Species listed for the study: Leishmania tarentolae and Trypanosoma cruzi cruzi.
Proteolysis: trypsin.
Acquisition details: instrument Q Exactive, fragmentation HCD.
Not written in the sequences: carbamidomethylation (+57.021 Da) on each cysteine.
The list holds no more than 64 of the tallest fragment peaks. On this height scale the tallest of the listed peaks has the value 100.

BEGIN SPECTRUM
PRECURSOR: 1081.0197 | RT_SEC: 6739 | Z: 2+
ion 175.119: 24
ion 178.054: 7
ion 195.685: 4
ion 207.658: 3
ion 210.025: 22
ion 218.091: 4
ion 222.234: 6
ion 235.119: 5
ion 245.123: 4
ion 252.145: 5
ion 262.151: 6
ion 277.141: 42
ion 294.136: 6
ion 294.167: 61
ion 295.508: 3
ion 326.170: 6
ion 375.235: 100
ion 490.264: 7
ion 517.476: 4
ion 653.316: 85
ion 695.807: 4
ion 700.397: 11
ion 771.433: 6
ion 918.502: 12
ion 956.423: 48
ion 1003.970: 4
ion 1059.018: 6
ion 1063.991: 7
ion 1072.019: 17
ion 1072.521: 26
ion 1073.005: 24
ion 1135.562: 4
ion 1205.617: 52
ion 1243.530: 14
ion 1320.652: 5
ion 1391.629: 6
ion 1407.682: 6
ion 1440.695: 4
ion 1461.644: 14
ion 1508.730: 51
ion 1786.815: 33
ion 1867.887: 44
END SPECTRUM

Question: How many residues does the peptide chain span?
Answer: A total of 19 residues.

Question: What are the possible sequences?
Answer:
* HRPFDTSDASEFAPLDLSR	99%

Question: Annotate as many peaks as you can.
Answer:
m/z 175.119: y1
m/z 245.123: y2-NH3
m/z 262.151: y2
m/z 277.141: b2-NH3
m/z 294.167: b2
m/z 326.170: int(PLD)
m/z 375.235: y3
m/z 490.264: y4
m/z 653.316: b5
m/z 695.807: b12++
m/z 700.397: y6
m/z 771.433: y7
m/z 918.502: y8
m/z 956.423: b8
m/z 1003.970: y18-NH3++
m/z 1072.019: precursor-H2O++
m/z 1072.521: precursor-NH3++
m/z 1205.617: y11
m/z 1243.530: b11
m/z 1320.652: y12
m/z 1407.682: y13
m/z 1461.644: b13
m/z 1508.730: y14
m/z 1786.815: b16
m/z 1867.887: y17

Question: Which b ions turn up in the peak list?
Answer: b2, b5, b8, b11, b12, b13 and b16.

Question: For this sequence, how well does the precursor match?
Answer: The calculated m/z equals 1081.0191; accordingly, the error equals +0.6 ppm.

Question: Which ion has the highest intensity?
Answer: The signal at m/z 375.235 corresponds to y3, namely the last 3 residues (LSR), charge 1+.

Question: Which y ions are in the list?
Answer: y1, y2, y3, y4, y6, y7, y8, y11, y12, y13, y14 and y17.